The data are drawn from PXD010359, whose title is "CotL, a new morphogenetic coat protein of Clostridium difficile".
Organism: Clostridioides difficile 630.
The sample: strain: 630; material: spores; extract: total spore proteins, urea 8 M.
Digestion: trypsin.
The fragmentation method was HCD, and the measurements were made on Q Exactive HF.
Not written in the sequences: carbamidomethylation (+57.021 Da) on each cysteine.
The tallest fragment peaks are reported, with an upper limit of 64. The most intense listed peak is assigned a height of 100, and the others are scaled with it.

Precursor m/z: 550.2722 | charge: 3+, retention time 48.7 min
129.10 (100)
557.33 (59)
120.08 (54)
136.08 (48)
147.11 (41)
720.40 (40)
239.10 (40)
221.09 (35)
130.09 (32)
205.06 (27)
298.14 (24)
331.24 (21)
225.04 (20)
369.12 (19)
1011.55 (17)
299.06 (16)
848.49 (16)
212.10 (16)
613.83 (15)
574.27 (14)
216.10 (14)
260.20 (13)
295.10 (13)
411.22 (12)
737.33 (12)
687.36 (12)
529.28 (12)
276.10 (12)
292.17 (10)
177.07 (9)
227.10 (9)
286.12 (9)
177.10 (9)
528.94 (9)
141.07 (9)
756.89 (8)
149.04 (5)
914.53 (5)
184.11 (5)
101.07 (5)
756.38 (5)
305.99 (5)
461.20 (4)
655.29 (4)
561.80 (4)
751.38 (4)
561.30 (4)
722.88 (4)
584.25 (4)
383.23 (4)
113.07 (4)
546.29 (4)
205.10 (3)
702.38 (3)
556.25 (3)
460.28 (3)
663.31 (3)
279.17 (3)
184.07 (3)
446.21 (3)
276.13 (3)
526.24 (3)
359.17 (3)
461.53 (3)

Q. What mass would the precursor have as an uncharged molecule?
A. 1647.795 Da, from (m/z − 1.00728) × 3.

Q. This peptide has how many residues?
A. Residue count: 14.

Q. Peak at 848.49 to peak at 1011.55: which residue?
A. Delta = 163.06; match: tyrosine (Y) (residue mass 163.06).

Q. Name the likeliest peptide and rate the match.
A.
  M[+15.9949]GAFSQYKYPEALK (99%)

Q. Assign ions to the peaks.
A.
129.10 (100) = y1-H2O
557.33 (59) = y5
120.08 (54) = Imm-F
136.08 (48) = Imm-Y
147.11 (41) = y1
720.40 (40) = y6
239.10 (40) = ?
221.09 (35) = ?
130.09 (32) = y1-NH3
205.06 (27) = b2
298.14 (24) = int(PEA)
331.24 (21) = y3
225.04 (20) = ?
369.12 (19) = ?
1011.55 (17) = y8
299.06 (16) = ?
848.49 (16) = y7
212.10 (16) = b3-CH4SO
613.83 (15) = y10 2+
574.27 (14) = b6-CH4SO
216.10 (14) = int(SQ)
260.20 (13) = y2
295.10 (13) = ?
411.22 (12) = int(PEAL)
737.33 (12) = b7-CH4SO
687.36 (12) = y11 2+
529.28 (12) = prec-CH4SO 3+ isotope
276.10 (12) = b3
292.17 (10) = int(YK)
177.07 (9) = a2
227.10 (9) = int(PE)
286.12 (9) = ?
177.10 (9) = ?
528.94 (9) = prec-CH4SO 3+
141.07 (9) = b2-CH4SO
756.89 (8) = ?
149.04 (5) = ?
914.53 (5) = ?
184.11 (5) = ?
101.07 (5) = Imm-Q
756.38 (5) = ?
305.99 (5) = ?
461.20 (4) = int(YPEA)
655.29 (4) = ?
561.80 (4) = y9-NH3 2+
751.38 (4) = y13 2+
561.30 (4) = y9-H2O 2+
722.88 (4) = y12 2+
584.25 (4) = ?
383.23 (4) = ?
113.07 (4) = ?
546.29 (4) = ?
205.10 (3) = ?
702.38 (3) = y6-H2O
556.25 (3) = ?
460.28 (3) = y4
663.31 (3) = ?
279.17 (3) = y5 2+
184.07 (3) = ?
446.21 (3) = ?
276.13 (3) = int(GAF)
526.24 (3) = ?
359.17 (3) = b4-CH4SO
461.53 (3) = ?

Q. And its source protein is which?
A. Aldehyde-alcohol dehydrogenase (adhE1, Q184F6), residues 764 to 777.

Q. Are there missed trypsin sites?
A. The count is 1, after K8.

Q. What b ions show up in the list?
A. b2 and b3.